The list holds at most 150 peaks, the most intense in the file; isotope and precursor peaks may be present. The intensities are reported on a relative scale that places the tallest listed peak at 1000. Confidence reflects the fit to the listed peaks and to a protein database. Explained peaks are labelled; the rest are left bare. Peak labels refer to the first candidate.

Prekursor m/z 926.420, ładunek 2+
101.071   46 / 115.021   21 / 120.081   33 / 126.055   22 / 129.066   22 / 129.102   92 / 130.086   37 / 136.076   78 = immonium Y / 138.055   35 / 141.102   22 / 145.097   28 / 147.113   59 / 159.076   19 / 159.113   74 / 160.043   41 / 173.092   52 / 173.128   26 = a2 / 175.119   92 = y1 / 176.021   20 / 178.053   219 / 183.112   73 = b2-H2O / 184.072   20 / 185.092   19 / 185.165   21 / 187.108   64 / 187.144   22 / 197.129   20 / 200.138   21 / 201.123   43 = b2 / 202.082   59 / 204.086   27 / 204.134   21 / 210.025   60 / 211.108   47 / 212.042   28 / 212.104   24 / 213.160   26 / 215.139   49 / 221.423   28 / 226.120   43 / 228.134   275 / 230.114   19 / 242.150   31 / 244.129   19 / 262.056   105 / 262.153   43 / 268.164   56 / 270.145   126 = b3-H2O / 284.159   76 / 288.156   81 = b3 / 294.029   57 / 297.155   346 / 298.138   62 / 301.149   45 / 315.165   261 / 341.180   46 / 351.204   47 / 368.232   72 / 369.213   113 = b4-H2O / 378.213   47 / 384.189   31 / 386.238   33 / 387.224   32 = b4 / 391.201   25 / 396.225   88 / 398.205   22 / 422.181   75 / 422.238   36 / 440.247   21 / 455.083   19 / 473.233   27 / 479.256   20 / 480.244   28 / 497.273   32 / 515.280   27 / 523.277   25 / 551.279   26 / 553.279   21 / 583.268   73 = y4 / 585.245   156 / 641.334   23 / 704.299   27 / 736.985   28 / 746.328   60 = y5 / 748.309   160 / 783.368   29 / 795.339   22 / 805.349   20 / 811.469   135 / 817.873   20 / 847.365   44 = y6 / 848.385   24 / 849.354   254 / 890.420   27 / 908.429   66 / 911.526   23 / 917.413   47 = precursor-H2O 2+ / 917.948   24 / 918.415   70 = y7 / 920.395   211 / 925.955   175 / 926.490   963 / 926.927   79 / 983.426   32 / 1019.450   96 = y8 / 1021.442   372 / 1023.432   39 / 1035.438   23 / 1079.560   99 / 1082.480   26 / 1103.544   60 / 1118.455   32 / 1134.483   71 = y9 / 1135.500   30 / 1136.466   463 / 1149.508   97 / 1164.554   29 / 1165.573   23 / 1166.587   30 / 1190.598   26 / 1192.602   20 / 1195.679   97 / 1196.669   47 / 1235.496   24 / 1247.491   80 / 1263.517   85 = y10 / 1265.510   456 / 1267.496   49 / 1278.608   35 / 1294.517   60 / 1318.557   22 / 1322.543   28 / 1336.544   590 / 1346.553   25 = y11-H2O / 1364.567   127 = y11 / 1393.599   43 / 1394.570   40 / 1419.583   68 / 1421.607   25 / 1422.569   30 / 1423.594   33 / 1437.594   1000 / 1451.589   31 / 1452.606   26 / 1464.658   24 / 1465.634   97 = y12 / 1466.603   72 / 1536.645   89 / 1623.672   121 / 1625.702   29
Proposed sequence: LSSVTTEDTATYYC(+71.04)AR
Confidence: weak, 40%
Neutral mass: 1850.825 Da

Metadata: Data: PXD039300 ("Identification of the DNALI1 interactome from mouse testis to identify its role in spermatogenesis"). The sample is from Mus musculus. The sample: material: testis; genotype: wild type; treatment: anti-DNALI1 immunoprecipitation; extract: anti-DNALI1 immunoprecipitate; method: Orbitrap Fusion HCD DDA. Digested with trypsin. Charge deconvolution was applied to those fragments whose charge was readable.